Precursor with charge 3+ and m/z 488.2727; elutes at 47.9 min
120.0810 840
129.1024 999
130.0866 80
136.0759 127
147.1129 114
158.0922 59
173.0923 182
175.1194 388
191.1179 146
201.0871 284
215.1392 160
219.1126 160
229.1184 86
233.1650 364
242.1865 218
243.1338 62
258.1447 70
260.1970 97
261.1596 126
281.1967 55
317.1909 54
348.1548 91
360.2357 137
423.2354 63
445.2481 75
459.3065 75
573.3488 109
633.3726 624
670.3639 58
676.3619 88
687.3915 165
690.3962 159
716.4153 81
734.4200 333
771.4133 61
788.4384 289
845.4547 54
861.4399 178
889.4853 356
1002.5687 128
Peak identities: 175.1194 -> y1 | 360.2357 -> y3 | 459.3065 -> y4 | 573.3488 -> y5 | 687.3915 -> y6 | 788.4384 -> y7 | 889.4853 -> y8 | 445.2481 -> y8++ | 1002.5687 -> y9 | 261.1596 -> b2 | 158.0922 -> y1-NH3 | 670.3639 -> y6-NH3 | 771.4133 -> y7-NH3 | 233.1650 -> a2 | 173.0923 -> internal AE-CO | 191.1179 -> internal FA-CO | 201.0871 -> internal AE | 215.1392 -> internal LT | 219.1126 -> internal FA | 243.1338 -> internal EL | 348.1548 -> internal FAE | 120.0810 -> immonium F
What it could be:
  IFAELTTNNVGKR 99%
PTMs: none | Mass error: +1.6 ppm | Cleavages seen: 9 of 12 | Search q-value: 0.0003 | Protein: Protein translocase subunit SecD (secD, Q73PW4) | Location: 339-351 | Species: Treponema denticola

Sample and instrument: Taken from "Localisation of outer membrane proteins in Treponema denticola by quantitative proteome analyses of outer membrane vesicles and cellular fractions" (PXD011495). Species sampled: Treponema denticola ATCC 35405. The protein sample was treated with trypsin for digestion. Fragmentation: HCD; instrument: Q Exactive.